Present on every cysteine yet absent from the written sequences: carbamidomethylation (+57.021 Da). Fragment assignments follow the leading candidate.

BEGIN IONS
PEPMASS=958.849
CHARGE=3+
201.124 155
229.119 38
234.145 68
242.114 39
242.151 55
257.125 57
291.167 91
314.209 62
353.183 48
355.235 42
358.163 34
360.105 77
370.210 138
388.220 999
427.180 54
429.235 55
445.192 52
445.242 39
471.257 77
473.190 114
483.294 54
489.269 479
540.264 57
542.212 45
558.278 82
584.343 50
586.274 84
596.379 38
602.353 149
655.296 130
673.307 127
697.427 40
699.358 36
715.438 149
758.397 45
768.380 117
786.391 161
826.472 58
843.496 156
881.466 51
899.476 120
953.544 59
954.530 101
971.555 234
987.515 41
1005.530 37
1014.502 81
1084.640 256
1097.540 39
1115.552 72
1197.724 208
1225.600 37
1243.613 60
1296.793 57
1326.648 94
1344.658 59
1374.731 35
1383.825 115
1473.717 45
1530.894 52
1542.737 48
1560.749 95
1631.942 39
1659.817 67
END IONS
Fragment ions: 201.124: b2, 229.119: internal-ID, 234.145: y2, 242.114: internal-PGS, 242.151: internal-LQ, 257.125: internal-QQ, 291.167: y3, 314.209: b3, 355.235: internal-LLQ, 358.163: internal-IDE, 360.105: internal-DED, 370.210: y4-H2O, 388.220: y4, 429.235: b4, 471.257: y5-H2O, 473.190: internal-IDED, 483.294: internal-LLQQ, 489.269: y5, 540.264: b5-H2O, 558.278: b5, 584.343: y6-H2O, 602.353: y6, 655.296: b6-H2O, 673.307: b6, 697.427: y7-H2O, 715.438: y7, 758.397: a7, 768.380: b7-H2O, 786.391: b7, 826.472: y8-NH3, 843.496: y8, 881.466: b8-H2O, 899.476: b8, 953.544: y9-H2O, 954.530: y9-NH3, 971.555: y9, 1014.502: b9, 1084.640: y10, 1097.540: b10-H2O, 1115.552: b10, 1197.724: y11, 1225.600: b11-H2O, 1243.613: b11, 1296.793: y12, 1326.648: b12-H2O, 1344.658: b12, 1383.825: y13, 1473.717: b13-H2O, 1530.894: y14, 1560.749: b14-H2O, 1631.942: y15, 1659.817: b15-H2O
Plausible peptides:
  SLIDEDLLDTQTFSVLLQQLLTPGSK 99%
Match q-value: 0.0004
Protein match: Nucleoporin NUP49/NSP49 (NUP49, Q02199)
Location: 338-363
Species: Saccharomyces cerevisiae
Residues the ladder does not order: S1-L2, S25-K26

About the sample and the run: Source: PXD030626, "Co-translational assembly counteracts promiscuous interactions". The sample comes from Saccharomyces cerevisiae. Sample details: material: affinity pull-down eluate. The digestion used trypsin. Acquired on Orbitrap Fusion Lumos. These are deconvoluted peaks, so an ion of higher charge, the precursor included, can appear at its 1+ m/z.